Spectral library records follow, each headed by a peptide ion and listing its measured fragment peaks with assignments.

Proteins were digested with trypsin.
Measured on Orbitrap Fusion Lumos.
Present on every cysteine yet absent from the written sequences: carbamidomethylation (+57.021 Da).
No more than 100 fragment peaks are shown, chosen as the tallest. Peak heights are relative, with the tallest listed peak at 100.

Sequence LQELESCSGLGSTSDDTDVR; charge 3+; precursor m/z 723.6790
m/z 86.098: 50 (Imm-L/I)
m/z 131.115: 13
m/z 175.111: 16
m/z 175.121: 11 (y1)
m/z 175.134: 10
m/z 197.118: 10
m/z 215.129: 10
m/z 215.146: 12
m/z 225.131: 24 (b2-NH3)
m/z 242.148: 50 (b2)
m/z 242.166: 16
m/z 243.141: 10
m/z 248.083: 11
m/z 258.111: 11
m/z 274.162: 16
m/z 274.179: 98
m/z 274.195: 100 (y2)
m/z 353.184: 12 (b3-H2O)
m/z 354.165: 19 (b3-NH3)
m/z 354.205: 11
m/z 369.193: 11
m/z 371.181: 29
m/z 371.193: 33 (b3)
m/z 371.206: 13 (y3-H2O)
m/z 399.170: 9
m/z 419.708: 9
m/z 480.215: 10
m/z 484.270: 10 (b4)
m/z 484.312: 13
m/z 485.267: 12
m/z 487.190: 11
m/z 490.250: 14
m/z 490.270: 30 (y4)
m/z 490.302: 11
m/z 500.219: 11
m/z 505.207: 12
m/z 571.207: 10
m/z 596.286: 11 (b5-NH3)
m/z 605.266: 17
m/z 605.292: 39 (y5)
m/z 605.345: 12
m/z 613.310: 14 (b5)
m/z 613.351: 10
m/z 717.372: 9
m/z 720.289: 18
m/z 720.315: 41 (y6)
m/z 720.349: 28
m/z 720.373: 20
m/z 720.396: 13
m/z 807.296: 24
m/z 807.312: 20
m/z 807.342: 71 (y7)
m/z 807.364: 76
m/z 807.388: 34
m/z 807.403: 25
m/z 807.427: 18
m/z 807.450: 16
m/z 807.473: 17
m/z 873.332: 10
m/z 891.401: 11 (y8-NH3)
m/z 908.361: 29
m/z 908.394: 40 (y8)
m/z 908.432: 22
m/z 908.471: 11
m/z 909.456: 10
m/z 913.386: 10
m/z 959.399: 21
m/z 959.448: 19
m/z 959.510: 10
m/z 986.428: 19 (b9-H2O)
m/z 995.376: 22
m/z 995.411: 11
m/z 995.430: 21 (y9)
m/z 995.451: 22
m/z 995.472: 11
m/z 995.501: 24
m/z 995.554: 10
m/z 1004.406: 18
m/z 1004.446: 22 (b9)
m/z 1004.483: 22
m/z 1004.543: 12
m/z 1005.467: 13
m/z 1016.390: 14
m/z 1016.424: 18
m/z 1016.463: 12
m/z 1016.490: 12
m/z 1033.575: 9
m/z 1034.421: 16
m/z 1034.453: 21 (y10-H2O)
m/z 1034.479: 23
m/z 1052.384: 28
m/z 1052.406: 60
m/z 1052.434: 64
m/z 1052.456: 56 (y10)
m/z 1052.480: 81
m/z 1052.502: 23
m/z 1052.523: 14
m/z 1052.548: 37
m/z 1052.583: 20
m/z 1165.538: 10 (y11)
Est. probability: 0.99

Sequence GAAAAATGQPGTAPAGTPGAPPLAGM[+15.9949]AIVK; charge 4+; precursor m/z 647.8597
m/z 129.064: 8 (b2)
m/z 155.080: 31
m/z 200.089: 14
m/z 200.105: 38 (b3)
m/z 212.096: 9
m/z 226.101: 13
m/z 226.115: 48
m/z 226.135: 19
m/z 238.122: 14
m/z 243.144: 9 (a4)
m/z 246.176: 8 (y2)
m/z 271.129: 12
m/z 271.145: 27 (b4)
m/z 283.142: 10 (GQP internal)
m/z 283.176: 8
m/z 287.136: 8 (TGQ internal)
m/z 297.153: 26 (APAG internal)
m/z 299.177: 9
m/z 308.199: 8 (PPL internal)
m/z 309.151: 16
m/z 309.182: 14 (y6-NH3²⁺)
m/z 325.174: 8
m/z 327.160: 23
m/z 327.185: 17
m/z 342.151: 9
m/z 342.176: 17 (b5)
m/z 342.194: 17
m/z 366.185: 8
m/z 368.197: 10
m/z 379.261: 9
m/z 413.204: 13 (b6)
m/z 413.229: 10
m/z 458.289: 11
m/z 474.822: 11
m/z 493.272: 9
m/z 496.257: 13 (b7-H2O)
m/z 506.791: 52 (y10²⁺)
m/z 506.846: 32
m/z 534.263: 26
m/z 534.299: 13
m/z 552.270: 17
m/z 552.289: 14
m/z 570.345: 10
m/z 570.373: 8
m/z 571.289: 12 (b8)
m/z 619.368: 14 (y13²⁺)
m/z 634.371: 15 (y6)
m/z 634.393: 9
m/z 634.415: 8
m/z 635.326: 10
m/z 641.398: 17 (y7-CH4SO)
m/z 641.427: 9
m/z 654.312: 9
m/z 654.358: 9
m/z 681.323: 11 (b9-H2O)
m/z 681.358: 9
m/z 699.351: 9 (b9)
m/z 705.370: 18
m/z 705.411: 25 (y7)
m/z 705.439: 12
m/z 767.429: 8
m/z 782.415: 9 (y17²⁺)
m/z 782.454: 9
m/z 818.470: 11 (y8)
m/z 818.513: 9
m/z 851.512: 18
m/z 851.547: 17 (y9-CH4SO)
m/z 851.561: 10
m/z 851.602: 8
m/z 860.465: 8
m/z 878.415: 8
m/z 878.437: 9
m/z 915.484: 20
m/z 915.504: 21
m/z 915.532: 36 (y9)
m/z 915.561: 29
m/z 915.591: 14
m/z 936.499: 8 (y21-H2O²⁺)
m/z 948.547: 11
m/z 948.569: 18
m/z 948.582: 9 (y10-CH4SO)
m/z 948.604: 16
m/z 948.619: 17
m/z 948.672: 10
m/z 1007.497: 15 (b13-H2O)
m/z 1012.525: 15
m/z 1012.548: 32
m/z 1012.596: 23 (y10)
m/z 1012.621: 23
m/z 1012.627: 100
m/z 1012.648: 19
m/z 1012.685: 11
m/z 1012.736: 18
m/z 1013.579: 14
m/z 1025.481: 10 (b13)
m/z 1025.540: 12
m/z 1237.646: 12
m/z 1237.707: 11 (y13)
m/z 1237.747: 12
m/z 1237.811: 9
Est. probability: 0.99

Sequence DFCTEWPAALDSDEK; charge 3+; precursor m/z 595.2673
m/z 86.097: 54 (Imm-L/I)
m/z 101.072: 19
m/z 129.100: 25 (y1-H2O)
m/z 141.105: 24
m/z 147.113: 30 (y1)
m/z 159.092: 36 (Imm-W)
m/z 187.077: 21
m/z 201.120: 36
m/z 201.134: 39
m/z 217.090: 28
m/z 227.061: 18
m/z 229.128: 19
m/z 235.100: 64 (a2)
m/z 235.118: 42
m/z 240.144: 22
m/z 243.139: 21
m/z 244.081: 21
m/z 245.076: 28
m/z 256.151: 24
m/z 258.142: 45 (y2-H2O)
m/z 262.088: 27
m/z 263.089: 30
m/z 272.178: 39
m/z 276.139: 21
m/z 276.155: 27 (y2)
m/z 277.048: 18
m/z 298.146: 19
m/z 300.162: 16
m/z 325.237: 16
m/z 326.160: 18
m/z 328.165: 22
m/z 343.205: 48
m/z 346.146: 29
m/z 353.217: 25
m/z 357.167: 22
m/z 371.190: 21
m/z 373.139: 33
m/z 391.121: 24
m/z 407.280: 19
m/z 415.175: 27
m/z 423.111: 21
m/z 423.136: 21 (b3)
m/z 429.224: 16
m/z 456.320: 39
m/z 459.244: 17
m/z 473.240: 24 (y9²⁺)
m/z 473.274: 21
m/z 478.231: 30 (y4)
m/z 479.215: 19
m/z 508.298: 22
m/z 573.338: 18
m/z 584.389: 21
m/z 585.325: 19
m/z 590.217: 19
m/z 593.242: 30 (y5)
m/z 593.266: 49
m/z 593.283: 32
m/z 605.324: 24
m/z 605.377: 48
m/z 605.451: 22
m/z 642.359: 19
m/z 653.255: 18
m/z 670.324: 36
m/z 688.345: 25
m/z 695.162: 35
m/z 706.299: 36
m/z 706.345: 42 (y6)
m/z 706.373: 24
m/z 706.410: 31
m/z 712.435: 25
m/z 734.383: 16
m/z 734.445: 22
m/z 753.327: 22
m/z 776.270: 27
m/z 777.317: 27
m/z 777.347: 72 (y7)
m/z 777.400: 49
m/z 777.427: 33
m/z 777.490: 30
m/z 799.427: 30
m/z 799.470: 36
m/z 800.451: 25
m/z 808.252: 21
m/z 830.429: 19
m/z 839.244: 24
m/z 839.308: 21 (b6)
m/z 847.533: 27
m/z 848.385: 45 (y8)
m/z 848.446: 43
m/z 848.538: 39
m/z 886.437: 18
m/z 898.554: 17
m/z 917.408: 24
m/z 917.497: 18
m/z 945.413: 57
m/z 945.495: 100
m/z 945.539: 27
m/z 946.469: 18
m/z 969.555: 21
m/z 1131.599: 16
Est. probability: 0.99

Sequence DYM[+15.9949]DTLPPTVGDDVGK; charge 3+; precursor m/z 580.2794
m/z 86.098: 17 (Imm-L/I)
m/z 204.133: 47 (y2)
m/z 251.085: 17
m/z 251.099: 91 (a2)
m/z 251.117: 26
m/z 263.055: 16
m/z 263.065: 24
m/z 263.079: 21
m/z 278.151: 20 (PPT-H2O internal)
m/z 279.095: 20 (b2)
m/z 288.094: 12
m/z 296.162: 18 (PPT internal)
m/z 303.197: 30 (y3)
m/z 303.214: 19
m/z 303.224: 15
m/z 312.155: 12
m/z 346.095: 24
m/z 346.111: 38 (M[+15.9949]DT-H2O internal)
m/z 346.134: 16
m/z 364.114: 32 (M[+15.9949]DT internal)
m/z 364.139: 14
m/z 387.141: 11
m/z 418.234: 12 (y4)
m/z 426.112: 13
m/z 426.137: 33 (b3)
m/z 426.165: 21
m/z 474.211: 20
m/z 474.228: 48
m/z 474.251: 28
m/z 474.263: 12
m/z 475.224: 18
m/z 492.790: 24
m/z 541.179: 13 (b4)
m/z 590.230: 12
m/z 590.253: 37
m/z 590.282: 96 (y6)
m/z 590.307: 48
m/z 590.331: 21
m/z 624.156: 13
m/z 624.176: 13
m/z 624.199: 36 (b5-H2O)
m/z 624.235: 23
m/z 642.191: 36 (b5)
m/z 642.228: 46
m/z 642.250: 16
m/z 664.302: 14
m/z 682.273: 13
m/z 682.308: 12
m/z 682.323: 14
m/z 682.337: 11
m/z 689.333: 41 (y7)
m/z 689.369: 23
m/z 689.390: 18
m/z 689.408: 10
m/z 691.280: 11
m/z 737.256: 31
m/z 737.291: 38 (b6-H2O)
m/z 737.320: 37
m/z 755.263: 17
m/z 755.283: 16
m/z 755.300: 23 (b6)
m/z 755.327: 27
m/z 755.366: 11
m/z 772.350: 14
m/z 772.385: 20 (y8-H2O)
m/z 772.414: 13
m/z 790.362: 17
m/z 790.376: 16
m/z 790.393: 19 (y8)
m/z 790.413: 13
m/z 790.427: 23
m/z 790.441: 12
m/z 800.357: 13
m/z 800.390: 19
m/z 800.423: 11
m/z 869.395: 12
m/z 869.426: 17 (y9-H2O)
m/z 869.464: 35
m/z 887.414: 56
m/z 887.435: 100 (y9)
m/z 887.463: 44
m/z 887.496: 51
m/z 887.530: 15
m/z 887.557: 17
m/z 888.485: 14
m/z 966.426: 21
m/z 966.463: 25
m/z 966.479: 27
m/z 966.496: 53 (y10-H2O)
m/z 966.510: 38
m/z 966.527: 39
m/z 966.544: 16
m/z 966.553: 43
m/z 966.590: 11
m/z 984.472: 69
m/z 984.498: 30 (y10)
m/z 984.506: 100
m/z 984.547: 72
m/z 984.562: 11
m/z 984.615: 27
Est. probability: 0.99